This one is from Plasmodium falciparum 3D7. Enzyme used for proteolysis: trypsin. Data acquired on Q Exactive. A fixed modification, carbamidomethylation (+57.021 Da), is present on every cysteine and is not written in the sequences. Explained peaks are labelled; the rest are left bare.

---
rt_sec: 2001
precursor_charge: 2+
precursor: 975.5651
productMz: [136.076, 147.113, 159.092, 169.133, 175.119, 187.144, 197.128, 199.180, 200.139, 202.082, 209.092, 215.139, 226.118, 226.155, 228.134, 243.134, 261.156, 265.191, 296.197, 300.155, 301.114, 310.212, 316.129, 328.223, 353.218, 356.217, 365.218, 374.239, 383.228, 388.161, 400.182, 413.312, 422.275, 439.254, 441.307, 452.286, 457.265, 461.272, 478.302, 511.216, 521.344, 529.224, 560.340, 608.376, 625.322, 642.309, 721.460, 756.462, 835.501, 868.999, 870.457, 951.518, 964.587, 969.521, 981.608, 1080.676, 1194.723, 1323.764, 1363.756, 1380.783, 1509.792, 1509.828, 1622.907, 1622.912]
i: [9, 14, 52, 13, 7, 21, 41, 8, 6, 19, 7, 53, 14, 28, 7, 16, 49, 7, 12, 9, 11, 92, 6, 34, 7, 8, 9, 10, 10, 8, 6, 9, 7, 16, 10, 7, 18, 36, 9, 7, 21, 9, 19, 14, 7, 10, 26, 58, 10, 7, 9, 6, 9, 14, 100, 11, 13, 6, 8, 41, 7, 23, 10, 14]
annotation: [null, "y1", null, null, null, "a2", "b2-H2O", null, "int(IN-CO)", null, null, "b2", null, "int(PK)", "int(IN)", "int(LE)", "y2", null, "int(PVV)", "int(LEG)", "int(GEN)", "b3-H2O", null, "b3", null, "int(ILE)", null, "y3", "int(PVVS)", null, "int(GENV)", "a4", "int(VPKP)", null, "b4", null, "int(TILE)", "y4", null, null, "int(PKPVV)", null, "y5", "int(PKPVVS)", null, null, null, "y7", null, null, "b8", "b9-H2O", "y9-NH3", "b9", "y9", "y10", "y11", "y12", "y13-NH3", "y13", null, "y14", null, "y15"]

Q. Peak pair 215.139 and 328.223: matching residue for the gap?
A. Delta = 113.084; match: leucine or isoleucine (L/I) (residue mass 113.084).

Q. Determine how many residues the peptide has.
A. The peptide is 18 residues long.

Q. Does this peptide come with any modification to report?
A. No, none to report.

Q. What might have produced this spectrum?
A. ITILEGENVPKPVVSINK
Probability correct: 99%

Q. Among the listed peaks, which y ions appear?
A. y1, y2, y3, y4, y5, y7, y9, y10, y11, y12, y13, y14 and y15.

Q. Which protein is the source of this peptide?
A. RNA helicase (PF3D7_1445900, Q8IL13), residues 100 to 117.

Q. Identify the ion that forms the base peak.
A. m/z 981.608 is labelled y9, which refers to the last 9 residues (PKPVVSINK), charge 1+.